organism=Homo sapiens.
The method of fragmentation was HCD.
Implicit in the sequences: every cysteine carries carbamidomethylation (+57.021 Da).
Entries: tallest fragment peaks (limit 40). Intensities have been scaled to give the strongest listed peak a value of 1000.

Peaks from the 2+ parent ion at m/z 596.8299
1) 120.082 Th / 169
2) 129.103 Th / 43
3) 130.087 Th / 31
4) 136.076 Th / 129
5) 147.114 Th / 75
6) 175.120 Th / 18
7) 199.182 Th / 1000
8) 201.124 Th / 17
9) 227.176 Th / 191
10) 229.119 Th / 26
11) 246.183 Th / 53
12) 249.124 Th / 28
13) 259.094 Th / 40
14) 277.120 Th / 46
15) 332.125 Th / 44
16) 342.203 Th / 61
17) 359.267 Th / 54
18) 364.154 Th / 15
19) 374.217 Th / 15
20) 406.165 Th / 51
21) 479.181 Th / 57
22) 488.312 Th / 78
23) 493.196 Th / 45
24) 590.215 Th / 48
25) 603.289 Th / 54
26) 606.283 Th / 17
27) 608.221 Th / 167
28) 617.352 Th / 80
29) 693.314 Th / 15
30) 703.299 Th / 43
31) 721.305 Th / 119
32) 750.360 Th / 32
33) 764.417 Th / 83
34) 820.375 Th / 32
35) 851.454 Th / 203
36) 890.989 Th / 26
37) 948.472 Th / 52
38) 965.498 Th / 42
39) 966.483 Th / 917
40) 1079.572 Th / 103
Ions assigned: 120.082 Imm-F, 129.103 y1-H2O, 130.087 y1-NH3, 147.114 y1, 199.182 a2, 201.124 int ID-CO, 227.176 b2, 229.119 int ID, 246.183 y2, 249.124 int FQ(+0.98)-CO, 259.094 int Q(+0.98)E, 277.120 int FQ(+0.98), 342.203 b3, 359.267 y3, 364.154 int SFQ(+0.98), 406.165 int FQ(+0.98)E, 479.181 int DSFQ(+0.98), 488.312 y4, 493.196 int SFQ(+0.98)E, 617.352 y5, 764.417 y6, 851.454 y7, 948.472 y8-H2O, 966.483 y8, 1079.572 y9
Ranking: {"LIDSFQ(+0.98)EIVK": "secure"}
PTMs: deamidation on Q6
Formula: C55H89N11O18
Share of listed intensity explained: 81%
Cleavages seen: 9 of 9
Observed mass: 1191.645 Da